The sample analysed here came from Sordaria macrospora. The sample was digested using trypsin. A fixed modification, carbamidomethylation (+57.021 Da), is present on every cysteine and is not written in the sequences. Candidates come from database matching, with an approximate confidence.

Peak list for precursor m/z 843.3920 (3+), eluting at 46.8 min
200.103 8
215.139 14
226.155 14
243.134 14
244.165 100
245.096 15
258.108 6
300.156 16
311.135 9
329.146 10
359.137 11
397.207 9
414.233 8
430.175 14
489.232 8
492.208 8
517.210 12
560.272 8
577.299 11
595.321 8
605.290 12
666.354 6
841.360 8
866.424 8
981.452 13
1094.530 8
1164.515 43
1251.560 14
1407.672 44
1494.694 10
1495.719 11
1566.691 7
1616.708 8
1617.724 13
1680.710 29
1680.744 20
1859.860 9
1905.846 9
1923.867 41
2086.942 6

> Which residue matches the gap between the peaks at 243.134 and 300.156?
A residue mass of 57.021, that of glycine (G), matches the observed gap of 57.022.

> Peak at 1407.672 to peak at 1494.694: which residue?
Delta = 87.022; match: serine (S) (residue mass 87.032).

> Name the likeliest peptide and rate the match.
LEGAAYPM[Oxidation]NASPSELDEAAHVDPK 0.99

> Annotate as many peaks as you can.
  200.103 internal-GAA
  215.139 a2
  226.155 y2-H2O
  243.134 b2
  244.165 y2
  245.096 internal-PM[Oxidation]
  258.108 internal-EGA
  300.156 b3
  329.146 internal-EGAA
  359.137 internal-PM[Oxidation]N
  430.175 internal-PM[Oxidation]NA
  577.299 y5-H2O
  595.321 y5
  605.290 b6
  666.354 y6
  866.424 y8
  981.452 y9
  1094.530 y10
  1407.672 y13
  1494.694 y14
  1859.860 y18-CH4SO
  1905.846 y18-H2O
  1923.867 y18
  2086.942 y19

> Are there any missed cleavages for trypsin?
There are none.